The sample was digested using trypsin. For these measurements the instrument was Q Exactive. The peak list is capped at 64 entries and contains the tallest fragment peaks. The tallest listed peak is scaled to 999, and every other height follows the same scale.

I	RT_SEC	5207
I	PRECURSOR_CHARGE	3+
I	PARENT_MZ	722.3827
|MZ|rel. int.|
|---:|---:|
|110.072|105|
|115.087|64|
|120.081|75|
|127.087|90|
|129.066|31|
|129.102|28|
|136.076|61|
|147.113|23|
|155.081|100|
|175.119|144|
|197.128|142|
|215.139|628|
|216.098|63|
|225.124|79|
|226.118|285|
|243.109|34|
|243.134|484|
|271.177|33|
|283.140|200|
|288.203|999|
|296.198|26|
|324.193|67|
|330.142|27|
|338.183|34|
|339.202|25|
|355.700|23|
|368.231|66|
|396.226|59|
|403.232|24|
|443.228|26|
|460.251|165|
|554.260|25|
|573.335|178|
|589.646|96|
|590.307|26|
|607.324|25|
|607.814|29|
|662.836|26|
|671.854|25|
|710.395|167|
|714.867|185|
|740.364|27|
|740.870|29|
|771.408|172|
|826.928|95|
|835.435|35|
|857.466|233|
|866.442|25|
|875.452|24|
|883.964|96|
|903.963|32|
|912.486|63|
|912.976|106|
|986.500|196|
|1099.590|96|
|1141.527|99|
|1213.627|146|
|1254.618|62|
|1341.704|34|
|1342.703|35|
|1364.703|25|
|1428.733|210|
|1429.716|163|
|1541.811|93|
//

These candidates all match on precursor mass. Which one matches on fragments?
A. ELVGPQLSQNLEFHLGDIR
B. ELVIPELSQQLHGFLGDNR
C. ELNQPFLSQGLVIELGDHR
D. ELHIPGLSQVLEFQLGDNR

(A)
Matching b and y ions: 21 for A, 3 for B, 2 for C and 2 for D.

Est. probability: 99%
Identified fragments: 110.072 -> H immonium; 120.081 -> F immonium; 127.087 -> GP-CO internal; 155.081 -> GP internal; 175.119 -> y1; 215.139 -> a2; 216.098 -> SQ internal; 225.124 -> b2-H2O; 226.118 -> PQ internal; 243.109 -> QN internal; 243.134 -> b2; 271.177 -> y2-NH3; 283.140 -> GPQ internal; 288.203 -> y2; 324.193 -> b3-H2O; 330.142 -> SQN internal; 339.202 -> PQL internal; 355.700 -> y6^2+; 396.226 -> GPQL internal; 403.232 -> y3; 443.228 -> y4-NH3; 460.251 -> y4; 573.335 -> y5; 607.324 -> y10^2+; 662.836 -> y11-NH3^2+; 710.395 -> y6; 714.867 -> y12^2+; 771.408 -> y13^2+; 826.928 -> y14-NH3^2+; 835.435 -> y14^2+; 857.466 -> y7; 875.452 -> y15-NH3^2+; 883.964 -> y15^2+; 903.963 -> y16-NH3^2+; 912.486 -> y16^2+; 986.500 -> y8; 1099.590 -> y9; 1213.627 -> y10; 1341.704 -> y11; 1342.703 -> y11 isotope; 1428.733 -> y12; 1541.811 -> y13